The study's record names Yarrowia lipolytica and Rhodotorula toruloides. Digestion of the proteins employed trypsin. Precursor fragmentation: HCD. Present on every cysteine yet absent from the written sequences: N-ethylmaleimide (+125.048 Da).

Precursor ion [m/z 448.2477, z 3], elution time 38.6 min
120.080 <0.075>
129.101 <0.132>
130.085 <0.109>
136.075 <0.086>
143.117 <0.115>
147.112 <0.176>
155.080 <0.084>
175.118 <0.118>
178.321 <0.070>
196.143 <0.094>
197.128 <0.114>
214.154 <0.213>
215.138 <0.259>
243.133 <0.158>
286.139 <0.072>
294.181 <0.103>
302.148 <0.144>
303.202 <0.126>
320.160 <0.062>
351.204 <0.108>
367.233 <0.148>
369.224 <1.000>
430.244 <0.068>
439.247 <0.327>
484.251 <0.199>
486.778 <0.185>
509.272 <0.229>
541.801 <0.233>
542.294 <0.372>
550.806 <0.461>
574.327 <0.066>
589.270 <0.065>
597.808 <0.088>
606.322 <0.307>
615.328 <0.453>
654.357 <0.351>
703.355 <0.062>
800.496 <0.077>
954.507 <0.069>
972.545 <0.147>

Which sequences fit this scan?
1. IEQGDLIRDGVK	0.99

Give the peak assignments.
147.112 = y1, 303.202 = y3, 574.327 = y5, 800.496 = y7, 972.545 = y9, 486.778 = y9 2+, 550.806 = y10 2+, 615.328 = y11 2+, 243.133 = b2, 129.101 = y1-H2O, 130.085 = y1-NH3, 541.801 = y10-H2O 2+, 542.294 = y10-NH3 2+, 606.322 = y11-H2O 2+, 215.138 = a2, 286.139 = int GDL

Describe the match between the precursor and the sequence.
The theoretical value, m/z 448.2490, yields a relative error of -2.9 ppm.